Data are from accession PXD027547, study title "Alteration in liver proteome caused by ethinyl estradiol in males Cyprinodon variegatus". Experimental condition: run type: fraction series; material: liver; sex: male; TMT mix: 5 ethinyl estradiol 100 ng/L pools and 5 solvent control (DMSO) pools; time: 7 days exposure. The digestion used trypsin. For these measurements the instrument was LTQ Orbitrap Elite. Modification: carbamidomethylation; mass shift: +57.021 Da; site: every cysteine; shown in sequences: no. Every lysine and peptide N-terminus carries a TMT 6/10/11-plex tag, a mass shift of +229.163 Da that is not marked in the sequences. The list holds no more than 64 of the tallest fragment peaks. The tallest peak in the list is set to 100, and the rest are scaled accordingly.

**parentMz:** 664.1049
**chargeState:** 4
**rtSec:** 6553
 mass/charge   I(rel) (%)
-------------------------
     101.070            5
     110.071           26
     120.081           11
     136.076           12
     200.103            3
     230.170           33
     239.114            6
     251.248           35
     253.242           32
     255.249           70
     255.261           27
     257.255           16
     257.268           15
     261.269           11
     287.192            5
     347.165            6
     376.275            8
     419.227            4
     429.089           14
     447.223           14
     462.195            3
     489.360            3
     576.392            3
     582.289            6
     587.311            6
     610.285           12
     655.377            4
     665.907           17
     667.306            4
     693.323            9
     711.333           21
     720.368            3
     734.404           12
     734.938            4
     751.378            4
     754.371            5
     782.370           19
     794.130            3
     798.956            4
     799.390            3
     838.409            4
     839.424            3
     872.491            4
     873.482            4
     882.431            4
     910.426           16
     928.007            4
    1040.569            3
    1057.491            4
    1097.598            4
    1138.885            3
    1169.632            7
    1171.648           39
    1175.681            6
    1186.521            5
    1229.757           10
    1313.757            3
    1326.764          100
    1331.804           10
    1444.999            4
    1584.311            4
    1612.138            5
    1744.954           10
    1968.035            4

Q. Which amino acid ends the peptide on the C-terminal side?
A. K, that is, lysine.

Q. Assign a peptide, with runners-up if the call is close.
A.
- GCYTAQFEHTILLRPTCK [99%]

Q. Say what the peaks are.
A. 230.170 -> cleaved tag | 110.071 -> H immonium | 711.333 -> b(4) | 782.370 -> b(5) | 665.907 -> y(9)^2+ | 910.426 -> b(6) | 447.223 -> b(2) | 136.076 -> Y immonium | 734.404 -> y(4) | 610.285 -> b(3) | 120.081 -> F immonium | 1229.757 -> y(8) | 693.323 -> b(4)-H2O | 376.275 -> y(1) | 582.289 -> a(3) | 754.371 -> a(5) | 287.192 -> b(1) | 101.070 -> Q immonium | 882.431 -> a(6) | 928.007 -> y(13)-NH3^2+ | 872.491 -> y(12)^2+ | 1057.491 -> b(7) | 798.956 -> y(11)^2+ | 419.227 -> a(2) | 873.482 -> y(5)-NH3

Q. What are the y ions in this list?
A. y1, y4, y8, y9, y11 and y12.

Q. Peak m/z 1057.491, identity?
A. That peak, m/z 1057.491, is b(7): the first 7 residues (GCYTAQF), charge 1+.